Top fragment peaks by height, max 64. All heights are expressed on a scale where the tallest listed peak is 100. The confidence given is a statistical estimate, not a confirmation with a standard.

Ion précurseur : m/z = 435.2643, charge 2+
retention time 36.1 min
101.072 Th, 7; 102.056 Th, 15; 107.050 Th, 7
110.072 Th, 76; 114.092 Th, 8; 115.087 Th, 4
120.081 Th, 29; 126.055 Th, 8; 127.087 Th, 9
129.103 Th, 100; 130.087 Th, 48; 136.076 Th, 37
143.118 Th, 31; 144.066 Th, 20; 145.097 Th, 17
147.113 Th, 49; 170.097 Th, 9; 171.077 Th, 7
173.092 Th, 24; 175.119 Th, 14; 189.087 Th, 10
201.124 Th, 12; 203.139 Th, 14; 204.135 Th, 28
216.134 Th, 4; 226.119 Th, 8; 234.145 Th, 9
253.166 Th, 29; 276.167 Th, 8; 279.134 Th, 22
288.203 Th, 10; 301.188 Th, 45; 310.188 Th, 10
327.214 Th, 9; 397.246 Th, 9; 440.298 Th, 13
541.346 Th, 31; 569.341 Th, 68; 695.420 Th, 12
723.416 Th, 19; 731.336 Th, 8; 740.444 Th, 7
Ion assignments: y1 147.11, y2 204.14, y3 301.19, b2 327.21, b3 440.30, b4 569.34, b6 723.42, y1-H2O 129.10, y1-NH3 130.09, b2-NH3 310.19, b4-H2O++ 276.17, a1 143.12, a4 541.35, a6 695.42, imm. E 102.06
Rank 1: (cam)-LRLEPGK (confidence 0.70)
Observed mass: 868.514 Da

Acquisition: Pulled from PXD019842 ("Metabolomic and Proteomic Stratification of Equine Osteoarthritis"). The sample was taken from Equus caballus. The sample: material: synovial fluid; extract: ProteoMiner depleted. Protease: trypsin. The instrument in this experiment was Q Exactive.